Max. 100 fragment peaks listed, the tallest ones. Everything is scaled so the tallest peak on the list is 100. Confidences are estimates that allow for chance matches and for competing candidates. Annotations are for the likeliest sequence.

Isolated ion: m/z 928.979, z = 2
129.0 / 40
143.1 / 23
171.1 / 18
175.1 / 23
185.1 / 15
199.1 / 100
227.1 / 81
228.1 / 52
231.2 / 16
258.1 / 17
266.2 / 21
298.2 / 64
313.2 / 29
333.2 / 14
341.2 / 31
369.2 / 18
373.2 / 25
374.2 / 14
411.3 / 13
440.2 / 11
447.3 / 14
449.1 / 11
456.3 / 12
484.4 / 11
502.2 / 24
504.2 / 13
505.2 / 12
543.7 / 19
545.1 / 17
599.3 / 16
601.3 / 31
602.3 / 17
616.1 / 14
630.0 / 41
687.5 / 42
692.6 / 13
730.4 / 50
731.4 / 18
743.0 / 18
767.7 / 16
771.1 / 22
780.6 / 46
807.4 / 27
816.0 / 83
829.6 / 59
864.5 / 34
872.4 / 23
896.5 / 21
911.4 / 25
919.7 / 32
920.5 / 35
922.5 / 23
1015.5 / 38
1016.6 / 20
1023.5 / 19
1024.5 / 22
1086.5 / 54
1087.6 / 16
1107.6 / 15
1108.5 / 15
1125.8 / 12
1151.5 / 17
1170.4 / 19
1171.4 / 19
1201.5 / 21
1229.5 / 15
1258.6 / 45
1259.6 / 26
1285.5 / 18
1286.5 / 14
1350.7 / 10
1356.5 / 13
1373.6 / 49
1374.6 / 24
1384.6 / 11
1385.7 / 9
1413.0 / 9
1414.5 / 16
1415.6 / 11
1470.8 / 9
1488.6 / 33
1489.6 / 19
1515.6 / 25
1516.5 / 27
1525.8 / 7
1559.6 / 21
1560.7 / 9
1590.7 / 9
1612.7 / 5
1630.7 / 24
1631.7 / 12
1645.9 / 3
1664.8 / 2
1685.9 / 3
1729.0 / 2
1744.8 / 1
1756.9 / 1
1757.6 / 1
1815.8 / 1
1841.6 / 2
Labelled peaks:
- y5+, 602.3
- y6+ +E, 731.4
- y12+, 1373.6
- y12++, 687.5
- y13+ +D, 1488.6
- y14+ +A, 1559.6
- y14++, 780.6
- y15+ +A, 1630.7
- y15++, 816.0
- y16++ +I, 872.4
- b2+ +II, 227.1
- b3+ +A, 298.2
- b4+ +A, 369.2
- b14+, 1525.8
- y1-H2O+, 129.0
- y2-NH3+, 258.1
- y15-H2O+, 1612.7
- b11-H2O+, 1108.5
- a2+, 199.1
- a4+, 341.2
- a5+, 456.3
- precursor-H2O++, 919.7
- y12+ isotope, 1374.6
- y13+ isotope, 1489.6
- y14+ isotope, 1560.7
- y15+ isotope, 1631.7
First choice: IIAADNGDAWVEVK[+43.0058]GQK
Posterior probability: 30%
Also possible: IIAADNGDAWVEVKGQK[+43.0058] (confidence 10%)
The site of the modification is ambiguous.
Measured neutral mass: 1855.943 Da

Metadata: The proteins underwent trypsin digestion. Fragment spectra were generated by HCD and measured on Orbitrap Fusion. Low-resolution MS/MS; allow 0.5 m/z on fragment masses.